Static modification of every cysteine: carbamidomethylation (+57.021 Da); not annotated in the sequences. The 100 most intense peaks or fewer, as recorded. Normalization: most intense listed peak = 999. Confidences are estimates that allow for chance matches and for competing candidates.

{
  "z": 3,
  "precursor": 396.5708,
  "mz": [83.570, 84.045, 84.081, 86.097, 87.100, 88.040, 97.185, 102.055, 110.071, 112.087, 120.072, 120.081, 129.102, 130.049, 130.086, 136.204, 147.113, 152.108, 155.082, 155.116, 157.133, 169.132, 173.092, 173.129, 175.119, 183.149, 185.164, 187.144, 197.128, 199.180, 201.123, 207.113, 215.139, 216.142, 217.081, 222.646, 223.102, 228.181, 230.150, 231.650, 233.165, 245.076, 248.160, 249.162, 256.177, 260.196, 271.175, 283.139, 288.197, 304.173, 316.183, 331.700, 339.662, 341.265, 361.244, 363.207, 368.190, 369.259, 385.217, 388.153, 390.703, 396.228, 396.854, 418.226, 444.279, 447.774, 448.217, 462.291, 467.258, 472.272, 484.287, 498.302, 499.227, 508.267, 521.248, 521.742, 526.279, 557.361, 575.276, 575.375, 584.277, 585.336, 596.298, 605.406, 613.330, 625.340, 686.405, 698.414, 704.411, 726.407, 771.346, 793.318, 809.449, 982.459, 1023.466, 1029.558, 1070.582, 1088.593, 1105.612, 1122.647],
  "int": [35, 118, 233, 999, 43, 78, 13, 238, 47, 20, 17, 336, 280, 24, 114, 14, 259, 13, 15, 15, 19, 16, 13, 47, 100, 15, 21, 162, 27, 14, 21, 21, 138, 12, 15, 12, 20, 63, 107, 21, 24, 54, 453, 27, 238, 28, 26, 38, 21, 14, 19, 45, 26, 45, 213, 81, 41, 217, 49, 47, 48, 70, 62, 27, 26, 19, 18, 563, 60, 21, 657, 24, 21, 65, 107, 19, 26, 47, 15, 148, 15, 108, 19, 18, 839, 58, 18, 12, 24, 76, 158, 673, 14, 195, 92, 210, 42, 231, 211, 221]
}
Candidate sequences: {"RVLDELTLTK": "99%"}
Molecular formula: C52H94N14O17 | Calculated monoisotopic mass: 1186.6921 Da | Precursor error: -1.3 ppm | Cleavages seen: 8 of 9 | From protein: Keratin, type I cytoskeletal 10 (KRT10, P13645) | Order taken from the database: R1-V2
What each peak is: 147.113 -> y_1 | 248.160 -> y_2 | 361.244 -> y_3 | 462.291 -> y_4 | 231.650 -> y_4(2+) | 575.375 -> y_5 | 704.411 -> y_6 | 256.177 -> b_2 | 369.259 -> b_3 | 484.287 -> b_4 | 613.330 -> b_5 | 726.407 -> b_6 | 129.102 -> y_1-18 | 130.086 -> y_1-17 | 230.150 -> y_2-18 | 444.279 -> y_4-18 | 222.646 -> y_4-18(2+) | 557.361 -> y_5-18 | 686.405 -> y_6-18 | 120.081 -> b_2-17(2+) | 467.258 -> b_4-17 | 596.298 -> b_5-17 | 809.449 -> b_7-18 | 228.181 -> a_2 | 341.265 -> a_3 | 585.336 -> a_5 | 698.414 -> a_6 | 187.144 -> int(LT-28) | 197.128 -> int(LT-18) | 215.139 -> int(LT) | 217.081 -> int(DE-28) | 245.076 -> int(DE) | 84.045 -> imm(E-18) | 84.081 -> imm(K-17) | 86.097 -> imm(L/I) | 88.040 -> imm(D) | 102.055 -> imm(E) | 112.087 -> imm(R-17) | 87.100 -> imm(L/I) M+1 | 216.142 -> int(LT) M+1 | 249.162 -> y_2 M+1

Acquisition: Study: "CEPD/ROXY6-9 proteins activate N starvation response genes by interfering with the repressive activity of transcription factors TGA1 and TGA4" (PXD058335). The sample analysed here came from Arabidopsis thaliana. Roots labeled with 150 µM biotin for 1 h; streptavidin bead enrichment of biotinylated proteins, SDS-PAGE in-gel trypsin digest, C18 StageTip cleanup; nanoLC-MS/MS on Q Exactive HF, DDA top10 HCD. Recorded for this sample: strain: Col-0; material: root; treatment: biotin 150 µM, 1 h; extract: streptavidin pull-down of biotinylated proteins. Protease used: trypsin. Instrument of acquisition: Q Exactive HF. Where isotope peaks gave a fragment's charge, it was converted to its singly charged m/z.